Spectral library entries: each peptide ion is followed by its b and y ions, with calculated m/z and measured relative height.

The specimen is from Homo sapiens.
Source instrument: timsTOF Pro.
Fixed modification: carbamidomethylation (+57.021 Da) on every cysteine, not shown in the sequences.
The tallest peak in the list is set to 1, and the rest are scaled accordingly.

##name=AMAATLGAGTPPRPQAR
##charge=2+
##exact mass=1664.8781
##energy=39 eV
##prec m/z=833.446
m/e;Abund;Ion
274.122;0.50;b3
345.159;0.96;b4
446.207;0.98;b5
471.267;1.00;y4
559.291;0.70;b6
744.371;0.21;b9
821.474;0.18;y7
979.543;0.75;y9
1195.625;0.20;b13
1321.734;0.18;y13
//

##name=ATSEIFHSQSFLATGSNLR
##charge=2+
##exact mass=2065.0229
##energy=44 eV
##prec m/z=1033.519
m/e;Abund;Ion
389.167;0.65;b4
502.251;0.56;b5
546.299;0.31;y5
647.347;0.78;y6
649.319;0.31;b6
718.384;0.54;y7
786.378;1.00;b7
831.468;0.33;y8
873.410;0.72;b8
978.537;0.15;y9
1065.569;0.43;y10
1088.501;0.65;b10
1193.627;0.43;y11
1235.569;0.17;b11
1280.659;0.35;y12
1348.653;0.68;b12
1417.718;0.72;y13
1419.690;0.36;b13
//

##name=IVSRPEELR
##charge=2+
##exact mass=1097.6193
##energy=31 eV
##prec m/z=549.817
m/e;Abund;Ion
288.203;1.00;y2
300.192;0.37;b3
417.246;0.39;y3
456.293;0.38;b4
643.341;0.36;y5
682.388;0.35;b6
811.431;0.48;b7
886.474;0.10;y7
924.515;0.44;b8
985.543;0.45;y8
//

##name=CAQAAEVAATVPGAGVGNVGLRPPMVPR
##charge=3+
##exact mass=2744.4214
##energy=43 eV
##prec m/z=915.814
m/e;Abund;Ion
232.075;0.41;b2
360.134;0.38;b3
371.240;0.65;y3
431.171;0.31;b4
502.208;0.39;b5
511.800;0.72;y9++
631.250;0.34;b6
696.386;0.22;y6
696.401;0.21;y13++
730.319;0.45;b7
760.430;0.09;y15++
801.356;0.22;b8
837.467;0.41;y17++
872.393;0.16;b9
887.001;0.09;y18++
937.525;0.43;y19++
973.044;0.68;y20++
973.441;0.17;b10
1008.562;1.00;y21++
1058.096;0.20;y22++
1072.509;0.19;b11
1122.581;0.09;b24++
1122.618;0.69;y23++
1158.136;0.51;y24++
1193.655;0.26;y25++
1257.684;0.18;y26++
//

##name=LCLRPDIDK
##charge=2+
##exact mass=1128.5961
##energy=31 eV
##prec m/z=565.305
m/e;Abund;Ion
262.140;0.59;y2
274.122;0.83;b2
375.224;0.32;y3
490.251;0.53;y4
543.307;0.62;b4
587.304;0.37;y5
743.405;0.66;y6
755.387;0.89;b6
856.489;0.70;y7
868.471;0.47;b7
983.498;1.00;b8
1016.519;0.72;y8
//

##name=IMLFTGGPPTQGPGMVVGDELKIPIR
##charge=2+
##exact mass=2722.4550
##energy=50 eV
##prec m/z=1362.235
m/e;Abund;Ion
358.216;0.62;b3
385.256;0.39;y3
498.340;1.00;y4
663.353;0.14;b6
868.561;0.13;y7
1354.682;0.71;b14
//

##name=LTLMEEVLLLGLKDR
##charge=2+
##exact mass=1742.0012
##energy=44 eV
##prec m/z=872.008
m/e;Abund;Ion
215.139;0.71;b2
290.146;0.19;y2
328.223;0.21;b3
418.241;0.79;y3
459.264;0.41;b4
531.325;0.69;y4
588.306;0.53;b5
588.346;0.98;y5
701.430;0.54;y6
717.349;0.37;b6
814.515;0.67;y7
816.417;0.99;b7
927.599;1.00;y8
929.501;0.09;b8
1026.667;0.21;y9
1042.585;0.21;b9
1155.669;0.35;b10
1155.710;0.38;y10
1284.752;0.10;y11
1415.793;0.09;y12
//

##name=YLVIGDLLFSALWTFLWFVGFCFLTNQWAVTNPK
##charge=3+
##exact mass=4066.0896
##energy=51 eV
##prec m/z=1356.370
m/e;Abund;Ion
244.166;1.00;y2
358.208;0.07;y3
376.223;0.07;b3
459.256;0.46;y4
489.307;0.15;b4
558.325;0.39;y5
629.362;0.17;y6
774.440;0.17;b7
815.441;0.31;y7
887.524;0.34;b8
1158.590;0.07;y10
1271.674;0.35;y11
1418.743;0.19;y12
//